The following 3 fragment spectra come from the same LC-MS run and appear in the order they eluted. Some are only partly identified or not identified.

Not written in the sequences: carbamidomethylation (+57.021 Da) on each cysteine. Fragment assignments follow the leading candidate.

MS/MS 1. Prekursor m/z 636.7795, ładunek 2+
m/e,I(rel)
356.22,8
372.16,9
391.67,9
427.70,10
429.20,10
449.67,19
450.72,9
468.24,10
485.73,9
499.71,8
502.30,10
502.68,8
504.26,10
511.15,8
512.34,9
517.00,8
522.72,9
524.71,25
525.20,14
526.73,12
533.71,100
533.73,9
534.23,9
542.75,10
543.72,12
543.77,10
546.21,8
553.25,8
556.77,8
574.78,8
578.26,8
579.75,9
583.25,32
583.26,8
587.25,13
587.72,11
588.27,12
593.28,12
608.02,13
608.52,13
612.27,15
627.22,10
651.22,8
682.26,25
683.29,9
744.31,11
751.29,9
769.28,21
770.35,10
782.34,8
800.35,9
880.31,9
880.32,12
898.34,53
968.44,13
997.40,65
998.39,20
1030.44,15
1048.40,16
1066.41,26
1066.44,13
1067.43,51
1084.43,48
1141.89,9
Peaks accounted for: b(9)++ at 449.67 | y(5)+ at 504.26 | b(11)-H2O++ at 533.71 | b(12)-H2O++ at 583.25 | b(7)+ at 682.26 | b(8)-H2O+ at 751.29 | b(8)+ at 769.28 | b(9)-H3PO4+ at 800.35 | b(9)-H2O+ at 880.32 | b(9)+ at 898.34 | b(10)+ at 997.40 | b(11)-H2O+ at 1066.41 | b(11)+ at 1084.43
Potential peptides:
- KGSS(ph)GNASEVSVA, 0.30
- KGS(ph)SGNASEVSVA, 0.25

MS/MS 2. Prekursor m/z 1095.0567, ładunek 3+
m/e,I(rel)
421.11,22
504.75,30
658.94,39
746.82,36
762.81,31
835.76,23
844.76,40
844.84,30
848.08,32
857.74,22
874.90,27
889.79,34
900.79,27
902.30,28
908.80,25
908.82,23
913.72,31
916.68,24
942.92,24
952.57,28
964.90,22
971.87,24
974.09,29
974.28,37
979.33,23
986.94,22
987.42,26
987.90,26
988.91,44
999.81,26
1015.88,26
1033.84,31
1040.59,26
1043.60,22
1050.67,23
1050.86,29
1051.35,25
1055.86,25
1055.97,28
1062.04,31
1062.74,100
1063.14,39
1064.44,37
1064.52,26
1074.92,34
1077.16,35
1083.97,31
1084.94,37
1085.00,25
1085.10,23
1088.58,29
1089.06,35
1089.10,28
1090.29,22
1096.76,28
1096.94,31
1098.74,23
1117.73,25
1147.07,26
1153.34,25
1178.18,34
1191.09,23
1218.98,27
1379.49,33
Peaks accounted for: nothing assigned
Potential peptides: no reliable match

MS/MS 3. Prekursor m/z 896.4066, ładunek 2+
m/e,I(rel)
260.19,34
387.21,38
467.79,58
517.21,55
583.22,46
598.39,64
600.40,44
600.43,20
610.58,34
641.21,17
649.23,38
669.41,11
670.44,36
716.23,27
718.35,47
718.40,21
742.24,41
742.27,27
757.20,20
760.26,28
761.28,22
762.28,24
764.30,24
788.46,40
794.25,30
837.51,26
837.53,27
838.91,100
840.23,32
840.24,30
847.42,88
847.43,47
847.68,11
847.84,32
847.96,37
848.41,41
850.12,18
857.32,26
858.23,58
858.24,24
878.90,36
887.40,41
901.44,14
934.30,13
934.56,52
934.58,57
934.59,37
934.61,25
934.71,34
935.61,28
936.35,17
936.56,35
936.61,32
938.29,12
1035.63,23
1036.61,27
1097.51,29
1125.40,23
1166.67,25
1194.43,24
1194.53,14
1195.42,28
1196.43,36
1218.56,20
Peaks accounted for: y(2)+ at 260.19 | y(9)++ at 467.79 | y(5)+ at 598.39 | b(6)+ at 757.20 | b(7)-H3PO4+ at 760.26 | y(8)+ at 837.53 | b(7)-H2O+ at 840.23 | precursor-H3PO4++ at 847.42 | b(8)-H3PO4+ at 857.32 | b(7)+ at 858.24 | precursor-H2O++ at 887.40 | y(9)+ at 934.58 | y(10)+ at 1035.63 | b(11)+ at 1194.43
Potential peptides:
- ESES(ph)DETPPAAPQLIK, 0.50
- ES(ph)ESDETPPAAPQLIK, 0.25

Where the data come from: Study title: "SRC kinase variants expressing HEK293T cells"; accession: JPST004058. Species: Homo sapiens. Recorded for this sample: strain: HEK293T; material: cell lysate; extract: TiO2 phosphopeptide enrichment. The digestion used trypsin.